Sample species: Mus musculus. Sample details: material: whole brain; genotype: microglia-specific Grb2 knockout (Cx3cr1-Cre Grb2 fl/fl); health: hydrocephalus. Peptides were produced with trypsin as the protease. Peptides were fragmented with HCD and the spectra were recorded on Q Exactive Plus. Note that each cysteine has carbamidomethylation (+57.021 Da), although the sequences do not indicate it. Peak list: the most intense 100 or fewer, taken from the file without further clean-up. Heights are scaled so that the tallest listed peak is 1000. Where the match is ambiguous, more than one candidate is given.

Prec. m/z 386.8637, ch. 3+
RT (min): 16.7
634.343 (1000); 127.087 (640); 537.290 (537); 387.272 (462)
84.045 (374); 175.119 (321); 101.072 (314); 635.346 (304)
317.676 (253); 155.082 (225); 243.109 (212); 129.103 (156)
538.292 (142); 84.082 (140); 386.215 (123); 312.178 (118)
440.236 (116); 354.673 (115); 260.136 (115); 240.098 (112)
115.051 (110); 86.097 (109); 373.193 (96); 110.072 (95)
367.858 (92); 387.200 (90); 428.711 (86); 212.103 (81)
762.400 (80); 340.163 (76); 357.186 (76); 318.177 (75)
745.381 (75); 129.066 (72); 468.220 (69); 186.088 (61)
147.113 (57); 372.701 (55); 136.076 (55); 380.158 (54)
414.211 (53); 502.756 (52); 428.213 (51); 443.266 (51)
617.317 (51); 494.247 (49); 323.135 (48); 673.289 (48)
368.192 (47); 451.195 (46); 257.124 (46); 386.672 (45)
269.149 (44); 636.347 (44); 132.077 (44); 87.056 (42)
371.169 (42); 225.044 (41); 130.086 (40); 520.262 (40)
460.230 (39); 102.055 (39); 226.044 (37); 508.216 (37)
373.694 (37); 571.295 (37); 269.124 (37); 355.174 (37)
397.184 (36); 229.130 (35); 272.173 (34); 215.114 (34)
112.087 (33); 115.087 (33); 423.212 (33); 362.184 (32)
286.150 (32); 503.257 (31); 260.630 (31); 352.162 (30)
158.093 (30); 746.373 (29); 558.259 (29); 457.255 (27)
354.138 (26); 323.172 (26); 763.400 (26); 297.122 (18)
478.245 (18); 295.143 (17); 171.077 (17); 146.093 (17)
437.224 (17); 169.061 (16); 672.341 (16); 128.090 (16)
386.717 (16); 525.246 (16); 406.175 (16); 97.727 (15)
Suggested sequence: GPGGQQPPQHR - almost certain
Modifications: none
Theoretical neutral mass: 1157.5690 Da
Intensity explained: 69%
From protein: Neurabin-2 (Ppp1r9b, Q6R891)
Location: 271-281
Precursor neutral mass: 1157.569 Da
Order not shown by the fragments: none
Peaks accounted for:
84.045	Imm-Q-NH3
87.056	int(GG-CO)
101.072	Imm-Q
110.072	Imm-H
112.087	Imm-R-NH3
115.051	int(GG)
127.087	a2
128.090	a2 13C
155.082	b2
158.093	y1-NH3
175.119	y1
186.088	int(GQ)
212.103	b3
229.130	int(QQ-CO)
243.109	int(GGQ)
257.124	int(QQ)
269.124	b4
269.149	y4++
312.178	y2
317.676	y5++
318.177	y5++ 13C
323.172	int(QPP)
340.163	int(PGGQ)
367.858	y10+++
368.192	y10+++ 13C
371.169	int(GGQQ)
373.193	y6-NH3++
373.694	y6-NH3++ 13C
380.158	b5-NH3
397.184	b5
423.212	y3-NH3
437.224	y7-NH3++
440.236	y3
460.230	int(PPQH)
468.220	int(PGGQQ)
494.247	y9-NH3++
502.756	y9++
503.257	y9++ 13C
508.216	b6-NH3
520.262	y4-NH3
525.246	b6
537.290	y4
538.292	y4 13C
617.317	y5-NH3
634.343	y5
635.346	y5 13C
636.347	y5 13C2
745.381	y6-NH3
762.400	y6
763.400	y6 13C